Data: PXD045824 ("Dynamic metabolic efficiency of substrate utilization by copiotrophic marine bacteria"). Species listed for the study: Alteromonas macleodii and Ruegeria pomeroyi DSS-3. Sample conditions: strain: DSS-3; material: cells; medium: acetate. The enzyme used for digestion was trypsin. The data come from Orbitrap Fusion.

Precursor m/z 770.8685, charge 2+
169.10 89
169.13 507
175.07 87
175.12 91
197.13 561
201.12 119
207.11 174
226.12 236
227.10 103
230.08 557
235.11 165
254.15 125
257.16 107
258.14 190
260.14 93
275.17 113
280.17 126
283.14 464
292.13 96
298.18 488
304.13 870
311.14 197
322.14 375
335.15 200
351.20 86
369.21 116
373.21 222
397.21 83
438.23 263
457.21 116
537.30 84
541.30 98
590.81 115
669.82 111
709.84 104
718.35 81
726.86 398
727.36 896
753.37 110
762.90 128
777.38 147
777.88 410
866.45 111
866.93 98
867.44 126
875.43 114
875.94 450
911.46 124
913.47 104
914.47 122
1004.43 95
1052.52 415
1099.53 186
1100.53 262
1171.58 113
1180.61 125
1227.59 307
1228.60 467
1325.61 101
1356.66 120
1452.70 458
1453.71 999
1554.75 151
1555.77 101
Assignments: 230.08 = b2 | 1052.52 = y9 | 438.23 = y3 | 258.14 = y2-NH3 | 1180.61 = y10 | 590.81 = y10 2+ | 275.17 = y2 | 866.45 = y7 | 753.37 = y6 | 257.16 = y2-H2O | 1004.43 = b9 | 537.30 = y4
Top hit: DNMKGELSEVYQK
Assignment confidence: probable, 90%
Modified residues: none; Molecular formula: C65H105N17O24S; Share of listed intensity explained: 15%; Bond coverage: 8 of 12; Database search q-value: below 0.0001; Protein match: Protein translocase subunit SecA 1 (secA1, Q5LWK0); Observed mass: 1539.722 Da; Residues whose order the peaks leave open: D1-N2, G5-E6, S8-E9, Q12-K13